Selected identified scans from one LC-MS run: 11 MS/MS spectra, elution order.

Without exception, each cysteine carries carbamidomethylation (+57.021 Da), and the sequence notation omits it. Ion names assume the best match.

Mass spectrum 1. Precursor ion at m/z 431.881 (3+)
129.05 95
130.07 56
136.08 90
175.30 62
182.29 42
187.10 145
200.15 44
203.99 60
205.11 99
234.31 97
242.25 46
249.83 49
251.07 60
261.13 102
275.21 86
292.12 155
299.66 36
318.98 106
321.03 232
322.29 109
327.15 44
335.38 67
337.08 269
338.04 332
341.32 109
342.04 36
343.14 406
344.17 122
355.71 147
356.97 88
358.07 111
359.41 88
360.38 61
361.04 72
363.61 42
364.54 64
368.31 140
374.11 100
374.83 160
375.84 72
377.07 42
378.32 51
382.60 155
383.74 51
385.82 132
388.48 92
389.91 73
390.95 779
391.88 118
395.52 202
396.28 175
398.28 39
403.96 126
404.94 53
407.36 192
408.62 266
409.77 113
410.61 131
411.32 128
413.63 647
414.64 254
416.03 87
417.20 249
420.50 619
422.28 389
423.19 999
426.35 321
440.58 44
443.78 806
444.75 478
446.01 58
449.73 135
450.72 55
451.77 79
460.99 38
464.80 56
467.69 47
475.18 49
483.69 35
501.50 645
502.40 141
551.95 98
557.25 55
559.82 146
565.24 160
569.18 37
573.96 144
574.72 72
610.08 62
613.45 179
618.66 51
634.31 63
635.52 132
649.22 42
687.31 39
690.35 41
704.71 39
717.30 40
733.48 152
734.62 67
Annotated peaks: 395.52 (y6++), 443.78 (y7++ +P), 501.50 (y8++ +D), 292.12 (b2 +YQ), 559.82 (b9++), 565.24 (y4 or y9++), 136.08 (Imm-Y)
Rank 1: YQDPSHRPHR at M+1
Estimated probability: 0.95
PTMs: none

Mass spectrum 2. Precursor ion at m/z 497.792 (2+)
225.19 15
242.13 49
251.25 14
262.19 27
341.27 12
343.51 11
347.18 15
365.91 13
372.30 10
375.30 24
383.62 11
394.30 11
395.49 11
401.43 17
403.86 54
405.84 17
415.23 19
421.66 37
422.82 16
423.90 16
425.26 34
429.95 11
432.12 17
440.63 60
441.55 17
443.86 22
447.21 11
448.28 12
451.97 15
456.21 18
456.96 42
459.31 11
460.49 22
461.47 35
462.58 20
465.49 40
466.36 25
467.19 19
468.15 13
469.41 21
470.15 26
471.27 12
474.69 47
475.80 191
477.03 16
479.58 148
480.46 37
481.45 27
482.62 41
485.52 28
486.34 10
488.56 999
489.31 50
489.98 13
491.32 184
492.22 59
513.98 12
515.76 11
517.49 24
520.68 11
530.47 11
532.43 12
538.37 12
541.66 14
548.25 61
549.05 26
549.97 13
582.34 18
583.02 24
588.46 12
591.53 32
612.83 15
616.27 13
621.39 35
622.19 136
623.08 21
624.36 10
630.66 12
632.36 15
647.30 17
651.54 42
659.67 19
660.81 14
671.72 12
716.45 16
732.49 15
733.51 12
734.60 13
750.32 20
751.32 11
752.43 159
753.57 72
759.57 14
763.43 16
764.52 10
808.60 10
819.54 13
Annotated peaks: 262.19 (y2 +SR), 375.30 (y3 +L), 651.54 (y5 +YL), 752.43 (y6 +T), 242.13 (b2 +LQ), 753.57 (y6 isotope)
Rank 1: LQTYLLSR at M+1
Estimated probability: 0.99
PTMs: none

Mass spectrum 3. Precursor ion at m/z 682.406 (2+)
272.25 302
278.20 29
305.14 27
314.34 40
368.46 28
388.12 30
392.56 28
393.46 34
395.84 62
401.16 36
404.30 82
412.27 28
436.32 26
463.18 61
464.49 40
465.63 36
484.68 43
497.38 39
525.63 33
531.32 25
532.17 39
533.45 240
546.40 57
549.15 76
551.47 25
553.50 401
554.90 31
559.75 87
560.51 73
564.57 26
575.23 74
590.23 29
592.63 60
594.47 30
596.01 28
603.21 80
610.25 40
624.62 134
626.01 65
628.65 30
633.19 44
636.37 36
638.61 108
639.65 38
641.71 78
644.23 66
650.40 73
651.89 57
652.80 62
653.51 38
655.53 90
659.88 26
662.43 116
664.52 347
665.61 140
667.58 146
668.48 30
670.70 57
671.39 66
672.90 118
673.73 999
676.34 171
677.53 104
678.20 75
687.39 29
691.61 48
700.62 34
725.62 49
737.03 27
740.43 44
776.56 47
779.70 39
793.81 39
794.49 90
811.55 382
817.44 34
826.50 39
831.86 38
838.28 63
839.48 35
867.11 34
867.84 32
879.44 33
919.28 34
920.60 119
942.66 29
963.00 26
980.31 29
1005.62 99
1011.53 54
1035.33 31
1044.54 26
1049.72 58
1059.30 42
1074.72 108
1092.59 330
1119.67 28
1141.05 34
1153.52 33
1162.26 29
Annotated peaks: 272.25 (y2 +PR), 553.50 (y5 +PAI), 624.62 (y6 +A), 740.43 (b7), 811.55 (b8 +A), 1092.59 (b11 +PAI), 920.60 (y9-H2O), 794.49 (b8-NH3), 1074.72 (b11-H2O), 497.38 (a5), 673.73 (prec-H2O++)
Rank 1: LAQLVNTAPAIPR
Estimated probability: 0.98
PTMs: none

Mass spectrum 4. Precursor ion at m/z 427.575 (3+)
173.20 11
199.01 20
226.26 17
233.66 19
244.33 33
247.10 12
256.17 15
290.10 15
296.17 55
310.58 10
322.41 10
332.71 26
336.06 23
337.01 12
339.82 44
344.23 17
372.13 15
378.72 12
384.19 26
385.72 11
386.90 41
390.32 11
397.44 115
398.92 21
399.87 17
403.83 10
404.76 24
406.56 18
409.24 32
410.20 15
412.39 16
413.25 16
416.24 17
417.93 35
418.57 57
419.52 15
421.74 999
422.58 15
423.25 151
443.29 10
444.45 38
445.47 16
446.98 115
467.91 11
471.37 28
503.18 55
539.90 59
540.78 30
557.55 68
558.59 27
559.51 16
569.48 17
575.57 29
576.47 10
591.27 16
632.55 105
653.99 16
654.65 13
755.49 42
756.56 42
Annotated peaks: 339.82 (y6++), 397.44 (y7++ +D), 446.98 (y8++ +V), 421.74 (prec-H2O+++)
Rank 1: QFIVDVLHPGR
Estimated probability: 0.99
PTMs: none

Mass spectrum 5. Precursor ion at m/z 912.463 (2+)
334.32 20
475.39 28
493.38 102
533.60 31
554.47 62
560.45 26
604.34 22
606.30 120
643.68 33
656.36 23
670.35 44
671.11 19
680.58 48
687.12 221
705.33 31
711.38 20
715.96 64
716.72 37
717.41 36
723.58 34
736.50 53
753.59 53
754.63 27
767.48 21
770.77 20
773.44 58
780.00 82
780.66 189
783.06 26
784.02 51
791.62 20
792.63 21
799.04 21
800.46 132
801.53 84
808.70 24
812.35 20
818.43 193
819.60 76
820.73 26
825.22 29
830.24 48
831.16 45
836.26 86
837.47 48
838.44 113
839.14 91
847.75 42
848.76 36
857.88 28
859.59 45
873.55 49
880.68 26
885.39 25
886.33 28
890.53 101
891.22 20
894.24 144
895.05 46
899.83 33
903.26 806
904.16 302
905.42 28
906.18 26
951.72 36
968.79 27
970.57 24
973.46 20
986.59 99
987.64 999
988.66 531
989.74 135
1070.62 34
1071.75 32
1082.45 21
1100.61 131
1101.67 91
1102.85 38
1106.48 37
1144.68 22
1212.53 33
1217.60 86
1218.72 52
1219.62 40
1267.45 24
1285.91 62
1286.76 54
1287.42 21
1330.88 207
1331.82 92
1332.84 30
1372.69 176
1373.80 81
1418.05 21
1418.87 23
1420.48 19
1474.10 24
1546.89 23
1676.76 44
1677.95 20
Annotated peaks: 493.38 (y4), 606.30 (y5 +L), 890.53 (y7 +HF), 987.64 (y8 +P), 1100.61 (y9 +I), 1372.69 (y12 +SGQ), 687.12 (y12++), 780.00 (y14++ +SV), 1070.62 (b10), 1217.60 (b11 +F), 1330.88 (b12 +L), 1676.76 (b15 +SQM), 839.14 (b15++), 873.55 (y7-NH3), 970.57 (y8-NH3), 705.33 (b7-H2O), 818.43 (b8-H2O), 903.26 (prec-H2O++), 819.60 (b8-H2O isotope), 988.66 (y8 isotope), 1101.67 (y9 isotope), 1218.72 (b11 isotope), 1331.82 (b12 isotope), 1373.80 (y12 isotope), 1677.95 (b15 isotope)
Rank 1: YTSVSGQIPHFLSQMK at M+1
Estimated probability: 0.99
PTMs: none

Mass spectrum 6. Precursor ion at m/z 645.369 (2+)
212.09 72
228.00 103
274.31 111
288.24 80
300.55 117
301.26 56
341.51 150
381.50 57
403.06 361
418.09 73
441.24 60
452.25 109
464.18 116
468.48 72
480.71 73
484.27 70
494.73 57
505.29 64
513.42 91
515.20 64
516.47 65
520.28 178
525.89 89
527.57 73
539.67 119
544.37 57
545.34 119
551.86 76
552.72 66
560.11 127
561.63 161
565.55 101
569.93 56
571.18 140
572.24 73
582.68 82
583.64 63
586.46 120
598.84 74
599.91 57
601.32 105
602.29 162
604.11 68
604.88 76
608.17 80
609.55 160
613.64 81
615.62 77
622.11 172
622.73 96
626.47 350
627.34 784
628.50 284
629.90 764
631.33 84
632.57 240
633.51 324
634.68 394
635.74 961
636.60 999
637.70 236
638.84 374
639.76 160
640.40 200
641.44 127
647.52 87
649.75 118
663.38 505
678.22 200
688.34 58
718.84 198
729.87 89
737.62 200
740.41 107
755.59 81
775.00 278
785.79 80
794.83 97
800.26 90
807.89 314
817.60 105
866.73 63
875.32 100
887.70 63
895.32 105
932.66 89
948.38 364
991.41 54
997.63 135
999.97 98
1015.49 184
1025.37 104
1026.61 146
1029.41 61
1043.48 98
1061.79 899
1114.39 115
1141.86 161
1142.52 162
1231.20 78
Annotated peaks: 274.31 (y2 +VR), 403.06 (y3 +E), 516.47 (y4 +L), 663.38 (y5 +F), 948.38 (y8 +GDL), 1061.79 (y9 +I), 228.00 (b2 +VQ), 513.42 (b5 +IGD), 626.47 (b6 +L), 1015.49 (b9 +FLE), 1114.39 (b10 +V), 608.17 (b6-H2O), 997.63 (b9-H2O), 635.74 (prec-H2O++)
Rank 1: VQIGDLFLEVR at M+1
Estimated probability: 0.99
PTMs: none

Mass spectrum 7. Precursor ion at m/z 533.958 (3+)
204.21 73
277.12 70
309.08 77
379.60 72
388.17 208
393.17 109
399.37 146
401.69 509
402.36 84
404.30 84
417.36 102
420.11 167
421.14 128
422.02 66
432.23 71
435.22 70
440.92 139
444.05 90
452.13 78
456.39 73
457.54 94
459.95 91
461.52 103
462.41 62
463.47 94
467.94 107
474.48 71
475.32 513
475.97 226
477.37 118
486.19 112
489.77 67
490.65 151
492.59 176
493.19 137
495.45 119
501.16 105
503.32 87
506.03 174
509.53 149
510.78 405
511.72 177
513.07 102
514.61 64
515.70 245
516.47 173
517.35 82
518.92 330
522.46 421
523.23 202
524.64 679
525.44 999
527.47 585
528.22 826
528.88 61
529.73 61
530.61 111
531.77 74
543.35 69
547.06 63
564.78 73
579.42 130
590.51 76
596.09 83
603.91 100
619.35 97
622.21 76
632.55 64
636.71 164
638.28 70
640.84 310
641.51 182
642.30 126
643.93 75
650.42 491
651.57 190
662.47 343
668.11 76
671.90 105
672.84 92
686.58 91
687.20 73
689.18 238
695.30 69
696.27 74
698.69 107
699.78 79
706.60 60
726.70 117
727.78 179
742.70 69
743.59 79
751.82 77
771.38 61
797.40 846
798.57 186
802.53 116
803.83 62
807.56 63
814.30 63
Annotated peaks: 204.21 (y2 +GK), 432.23 (y4 +DL), 579.42 (y5 +F), 650.42 (y6 +A), 797.40 (y7 +F), 399.37 (y7++), 513.07 (y9++ +NL), 743.59 (y13++), 277.12 (b2 +IY), 802.53 (b7), 401.69 (b7++), 475.32 (b8++ +F), 510.78 (b9++ +A), 698.69 (b12++ +FDL), 651.57 (y6 isotope), 798.57 (y7 isotope)
Rank 1: IYLANNLFAFDLGK at M+1
Estimated probability: 0.99
PTMs: none

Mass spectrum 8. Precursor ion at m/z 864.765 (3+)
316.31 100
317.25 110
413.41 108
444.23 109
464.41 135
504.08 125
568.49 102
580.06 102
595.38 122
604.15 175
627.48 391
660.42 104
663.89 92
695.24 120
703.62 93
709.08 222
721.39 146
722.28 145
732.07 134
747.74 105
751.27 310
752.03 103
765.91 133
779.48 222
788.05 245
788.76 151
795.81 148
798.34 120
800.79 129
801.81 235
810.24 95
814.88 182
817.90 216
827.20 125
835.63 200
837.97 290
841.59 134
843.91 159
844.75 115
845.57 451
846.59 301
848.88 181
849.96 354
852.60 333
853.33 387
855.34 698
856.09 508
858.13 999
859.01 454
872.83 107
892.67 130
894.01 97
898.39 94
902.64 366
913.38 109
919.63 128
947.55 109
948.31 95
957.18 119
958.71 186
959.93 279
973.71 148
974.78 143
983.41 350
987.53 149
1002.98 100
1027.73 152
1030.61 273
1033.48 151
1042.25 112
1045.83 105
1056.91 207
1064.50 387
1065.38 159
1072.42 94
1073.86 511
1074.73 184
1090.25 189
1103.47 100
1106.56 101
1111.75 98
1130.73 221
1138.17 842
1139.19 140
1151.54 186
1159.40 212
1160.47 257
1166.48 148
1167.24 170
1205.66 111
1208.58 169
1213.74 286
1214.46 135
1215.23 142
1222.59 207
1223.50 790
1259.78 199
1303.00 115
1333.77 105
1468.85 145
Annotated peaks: 317.25 (y3 +GLK), 464.41 (y4 +F), 627.48 (y5 +Y), 902.64 (y7 +FQ), 1030.61 (y9 +GA), 580.06 (y10++ +Q), 1090.25 (y20++), 413.41 (b4), 1130.73 (b11), 1259.78 (b12 +E), 810.24 (b16++), 845.57 (b17++ +A), 983.41 (b19++ +FQ), 1064.50 (b20++ +Y), 1138.17 (b21++ +F), 1223.50 (b23++ +GL), 841.59 (b8-H2O)
Rank 1: QQGVSFLVGDVESSQGAFQYFGLK at M+1
Estimated probability: 0.98
PTMs: none

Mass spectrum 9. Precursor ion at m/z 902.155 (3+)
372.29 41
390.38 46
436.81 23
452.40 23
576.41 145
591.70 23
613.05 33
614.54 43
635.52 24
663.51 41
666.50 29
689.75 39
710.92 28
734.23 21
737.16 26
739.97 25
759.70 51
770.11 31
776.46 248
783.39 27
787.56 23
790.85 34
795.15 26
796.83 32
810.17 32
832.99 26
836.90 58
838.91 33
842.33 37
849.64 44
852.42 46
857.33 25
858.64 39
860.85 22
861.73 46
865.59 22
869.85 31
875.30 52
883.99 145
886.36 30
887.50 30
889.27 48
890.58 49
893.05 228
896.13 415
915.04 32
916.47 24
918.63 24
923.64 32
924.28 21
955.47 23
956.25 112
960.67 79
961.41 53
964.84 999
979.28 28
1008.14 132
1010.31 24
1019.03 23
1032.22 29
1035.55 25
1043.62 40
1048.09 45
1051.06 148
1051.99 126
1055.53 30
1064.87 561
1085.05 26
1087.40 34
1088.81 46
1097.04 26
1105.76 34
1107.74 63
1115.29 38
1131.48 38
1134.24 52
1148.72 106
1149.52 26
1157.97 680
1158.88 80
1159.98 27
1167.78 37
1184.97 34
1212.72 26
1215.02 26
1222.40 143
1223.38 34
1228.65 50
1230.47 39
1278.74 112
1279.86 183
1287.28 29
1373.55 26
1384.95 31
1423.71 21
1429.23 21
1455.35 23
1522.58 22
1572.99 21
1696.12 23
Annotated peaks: 390.38 (y3 +ENK), 576.41 (y4 +W), 776.46 (y6 +SL), 613.05 (b11++), 663.51 (b12++ +T), 964.84 (b17++), 1008.14 (b18++ +S), 1064.87 (b19++ +L), 1157.97 (b20++ +W), 1222.40 (b21++ +E), 1148.72 (b20-H2O++), 896.13 (prec-H2O+++)
Rank 1: TLYVRPPANVLTFNELVSLWENK at M+1
Estimated probability: 0.99
PTMs: none

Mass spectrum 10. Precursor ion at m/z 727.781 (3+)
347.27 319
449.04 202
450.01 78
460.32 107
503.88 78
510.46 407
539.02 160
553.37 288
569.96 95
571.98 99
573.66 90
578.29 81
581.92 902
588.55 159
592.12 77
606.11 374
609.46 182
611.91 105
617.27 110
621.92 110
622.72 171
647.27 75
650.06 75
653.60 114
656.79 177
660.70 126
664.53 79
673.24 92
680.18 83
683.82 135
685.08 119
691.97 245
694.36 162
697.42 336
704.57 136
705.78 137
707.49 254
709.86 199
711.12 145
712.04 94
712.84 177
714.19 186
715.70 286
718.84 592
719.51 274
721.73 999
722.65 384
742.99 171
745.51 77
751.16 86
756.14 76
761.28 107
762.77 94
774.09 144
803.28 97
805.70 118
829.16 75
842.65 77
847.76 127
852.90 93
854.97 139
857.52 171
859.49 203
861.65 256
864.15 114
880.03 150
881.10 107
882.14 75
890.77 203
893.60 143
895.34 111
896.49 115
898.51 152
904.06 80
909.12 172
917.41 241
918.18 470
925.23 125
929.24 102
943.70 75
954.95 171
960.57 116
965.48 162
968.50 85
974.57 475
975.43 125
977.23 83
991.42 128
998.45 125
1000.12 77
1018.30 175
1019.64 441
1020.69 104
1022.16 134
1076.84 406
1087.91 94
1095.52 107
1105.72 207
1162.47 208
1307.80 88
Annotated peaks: 347.27 (y3 +LSK), 460.32 (y4 +L), 1019.64 (y9), 510.46 (y9++), 1076.84 (y10 +G), 539.02 (y10++), 588.55 (y11++ +V), 694.36 (y13++ +VL), 742.99 (y14++ +P), 697.42 (b7), 893.60 (b9 +PV), 503.88 (b10++ +L), 1105.72 (b11 +V), 553.37 (b11++), 581.92 (b12++ +G), 680.18 (b14++ +PV), 861.65 (b17++ +SYL), 918.18 (b18++ +L), 974.57 (b19++ +L), 1018.30 (b20++ +S), 721.73 (prec-H2O+++), 1020.69 (y9 isotope)
Rank 1: VLGINTVPVLVGPVSYLLLSK
Estimated probability: 0.99
PTMs: none

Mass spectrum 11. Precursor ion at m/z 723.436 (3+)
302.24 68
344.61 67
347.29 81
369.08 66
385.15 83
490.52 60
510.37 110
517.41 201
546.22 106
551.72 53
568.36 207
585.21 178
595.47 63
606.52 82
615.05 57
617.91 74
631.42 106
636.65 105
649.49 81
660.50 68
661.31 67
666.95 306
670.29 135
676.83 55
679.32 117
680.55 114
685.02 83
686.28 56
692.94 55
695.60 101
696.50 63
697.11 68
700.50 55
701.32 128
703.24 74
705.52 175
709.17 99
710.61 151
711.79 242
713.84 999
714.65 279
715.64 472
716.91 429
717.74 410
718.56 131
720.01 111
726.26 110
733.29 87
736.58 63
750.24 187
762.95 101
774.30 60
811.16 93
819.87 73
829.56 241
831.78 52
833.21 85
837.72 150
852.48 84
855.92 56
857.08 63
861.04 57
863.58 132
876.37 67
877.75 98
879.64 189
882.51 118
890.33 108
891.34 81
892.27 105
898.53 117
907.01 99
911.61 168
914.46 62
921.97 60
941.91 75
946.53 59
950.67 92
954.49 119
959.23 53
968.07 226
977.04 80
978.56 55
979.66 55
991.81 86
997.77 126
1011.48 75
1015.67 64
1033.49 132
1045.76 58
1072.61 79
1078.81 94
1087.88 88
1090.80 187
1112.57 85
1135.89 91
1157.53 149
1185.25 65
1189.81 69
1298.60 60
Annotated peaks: 347.29 (y3 +LSK), 736.58 (y6 +YLL), 837.72 (y7 +T), 1033.49 (y9 +PV), 517.41 (y9++), 1090.80 (y10 +G), 546.22 (y10++), 1189.81 (y11 +V), 595.47 (y11++), 701.32 (y13++ +VL), 750.24 (y14++ +P), 857.08 (y16++ +TI), 670.29 (b7), 979.66 (b10 +PVL), 490.52 (b10++), 1078.81 (b11 +V), 1135.89 (b12 +G), 568.36 (b12++), 716.91 (b15++ +PVT), 911.61 (b18++ +YLL), 968.07 (b19++ +L), 1015.67 (y9-H2O)
Rank 1: ALGVDTIPVLVGPVTYLLLSK
Estimated probability: 0.99
PTMs: none

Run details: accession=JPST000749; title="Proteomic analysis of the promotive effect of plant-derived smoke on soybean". The sample: organism: Glycine max (soybean). Enzymatic digestion was performed using trypsin. The instrument was LTQ Orbitrap. Fragment tolerance: 0.5 m/z.